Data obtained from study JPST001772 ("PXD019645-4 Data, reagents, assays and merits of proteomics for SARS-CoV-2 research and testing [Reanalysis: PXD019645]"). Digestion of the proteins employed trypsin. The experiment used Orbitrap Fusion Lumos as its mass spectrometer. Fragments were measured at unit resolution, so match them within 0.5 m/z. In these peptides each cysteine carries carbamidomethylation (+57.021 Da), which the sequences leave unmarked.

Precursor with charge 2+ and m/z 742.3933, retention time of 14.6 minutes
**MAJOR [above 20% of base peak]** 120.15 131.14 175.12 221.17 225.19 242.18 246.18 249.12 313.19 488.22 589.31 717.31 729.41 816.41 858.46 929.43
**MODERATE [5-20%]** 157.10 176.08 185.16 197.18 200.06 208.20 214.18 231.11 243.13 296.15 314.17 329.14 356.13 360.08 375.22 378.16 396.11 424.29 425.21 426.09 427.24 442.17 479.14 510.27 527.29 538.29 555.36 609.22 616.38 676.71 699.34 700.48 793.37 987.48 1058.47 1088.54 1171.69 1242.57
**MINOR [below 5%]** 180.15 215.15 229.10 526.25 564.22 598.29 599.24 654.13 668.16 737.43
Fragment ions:
- y1 +R, 175.12
- y3 +SI, 375.22
- y4 +L, 488.22
- y5 +Q, 616.38
- y6 +L, 729.41
- y7 +E, 858.46
- y8 +E, 987.48
- y9 +T, 1088.54
- b2 +TF, 249.12
- b3 +F, 396.11
- y1-H2O, 157.10
- b2-H2O, 231.11
- b3-H2O, 378.16
- b4-H2O, 479.14
- b6-H2O, 737.43
- a2, 221.17
- imm F, 120.15
Best match: TFFTEELQLSIR
Chance of being right: 99%
Error: +0.1 ppm
Explained intensity: 34%
Stretches of unproven order: T1-F2, S10-I11